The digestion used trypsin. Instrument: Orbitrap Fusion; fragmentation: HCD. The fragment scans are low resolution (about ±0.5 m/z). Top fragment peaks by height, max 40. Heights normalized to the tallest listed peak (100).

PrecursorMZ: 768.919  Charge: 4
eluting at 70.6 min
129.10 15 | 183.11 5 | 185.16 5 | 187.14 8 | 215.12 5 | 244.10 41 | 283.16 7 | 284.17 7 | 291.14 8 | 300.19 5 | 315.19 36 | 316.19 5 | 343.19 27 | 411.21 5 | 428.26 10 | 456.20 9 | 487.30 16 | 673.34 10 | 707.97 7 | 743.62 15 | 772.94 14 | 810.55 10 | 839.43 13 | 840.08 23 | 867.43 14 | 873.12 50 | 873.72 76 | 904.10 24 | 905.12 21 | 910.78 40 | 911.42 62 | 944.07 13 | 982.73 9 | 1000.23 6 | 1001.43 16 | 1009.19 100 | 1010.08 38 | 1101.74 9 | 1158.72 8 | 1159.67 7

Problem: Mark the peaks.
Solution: {"y20++": 1009.19, "b10-NH3": 911.42, "y26+++": 873.12, "b3": 244.10, "y27+++": 910.78, "a4": 315.19, "b4": 343.19, "y18++": 904.10, "y5": 487.30, "y30+++": 1001.43, "y15++": 743.62, "b2": 129.10, "y23+++": 772.94, "y28+++": 944.07, "y25+++": 839.43, "a5": 428.26, "y24+++": 810.55, "y20+++": 673.34, "b5": 456.20, "y22++": 1101.74, "y23++": 1158.72, "y3": 291.14, "y14++": 707.97}

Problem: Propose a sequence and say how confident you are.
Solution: AGDVITSLNGKPISSFAALRAQVGTMPVGSK, almost certain